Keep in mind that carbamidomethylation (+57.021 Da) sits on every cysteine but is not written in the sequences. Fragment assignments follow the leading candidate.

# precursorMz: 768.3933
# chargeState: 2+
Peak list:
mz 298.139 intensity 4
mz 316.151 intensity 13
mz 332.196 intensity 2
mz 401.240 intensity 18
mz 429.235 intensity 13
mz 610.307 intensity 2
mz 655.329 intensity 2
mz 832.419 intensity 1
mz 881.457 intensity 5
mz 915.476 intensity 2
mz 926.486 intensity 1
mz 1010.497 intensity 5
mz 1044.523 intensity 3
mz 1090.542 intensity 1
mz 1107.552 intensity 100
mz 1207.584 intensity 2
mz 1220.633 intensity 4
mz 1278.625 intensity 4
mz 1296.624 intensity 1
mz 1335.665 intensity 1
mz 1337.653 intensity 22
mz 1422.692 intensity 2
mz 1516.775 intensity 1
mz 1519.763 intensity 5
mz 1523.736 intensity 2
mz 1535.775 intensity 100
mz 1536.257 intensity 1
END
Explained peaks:
610.307,y5
881.457,y7 +GK(hib)
1010.497,y8 +E
1107.552,y9 +P
1220.633,y10 +I
1335.665,y11 +D
1422.692,y12 +S
316.151,b3 +LSD
429.235,b4 +I
655.329,b6 +PE
926.486,b8 +GK(hib)
298.139,b3-H2O
401.240,a4
1535.775,precursor
Top hit: LSDIPEGK(hib)NMAFK
Assignment confidence: fairly high
Formula: C68H110N16O22S | Calculated monoisotopic mass: 1534.7701 Da | Error: +1.2 ppm | Intensity explained: 85% | Bonds covered: 7 of 12 | Source protein: Cytochrome b-c1 complex subunit Rieske, mitochondrial (Uqcrfs1, Q9CR68) | Location: 156-168 | Taxon: Mus musculus

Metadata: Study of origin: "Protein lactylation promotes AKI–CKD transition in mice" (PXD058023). The biological source of the sample is Mus musculus. Kidney tissue ground in liquid nitrogen and lysed in 8 M urea with deacetylase inhibitors (NAM, TSA). Proteins reduced with DTT, alkylated with iodoacetamide and digested with trypsin. Lactyl-lysine peptides enriched, analysed by LC-MS/MS on a timsTOF Pro. The proteins had been digested by trypsin. MS instrument: timsTOF Pro. Peaks come from MaxQuant's processed lists, in which most multiply charged fragments are given as 1+.